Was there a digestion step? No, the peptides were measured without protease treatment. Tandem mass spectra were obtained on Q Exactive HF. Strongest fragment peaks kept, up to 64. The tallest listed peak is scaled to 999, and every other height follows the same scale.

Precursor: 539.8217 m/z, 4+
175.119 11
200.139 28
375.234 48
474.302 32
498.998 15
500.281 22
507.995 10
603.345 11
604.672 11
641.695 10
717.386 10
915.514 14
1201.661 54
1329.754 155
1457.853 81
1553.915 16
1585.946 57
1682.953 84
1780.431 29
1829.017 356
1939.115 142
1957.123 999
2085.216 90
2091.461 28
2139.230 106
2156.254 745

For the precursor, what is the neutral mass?
Taking the proton mass 1.00728 off the m/z and then multiplying by 4 gives 2155.258 Da.

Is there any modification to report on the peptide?
No, none to report.

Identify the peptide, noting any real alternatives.
AKKGGEKKKGRSAINEVVTR 0.99

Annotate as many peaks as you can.
m/z 1957.123: y18
m/z 2156.254: prec
m/z 1829.017: y17
m/z 1329.754: y12
m/z 1939.115: y18-H2O
m/z 2085.216: y19
m/z 1682.953: b16
m/z 1457.853: y13
m/z 1585.946: y14
m/z 1201.661: y11
m/z 375.234: y3
m/z 474.302: y4
m/z 200.139: b2
m/z 1553.915: b15
m/z 603.345: y5
m/z 175.119: y1
m/z 717.386: y6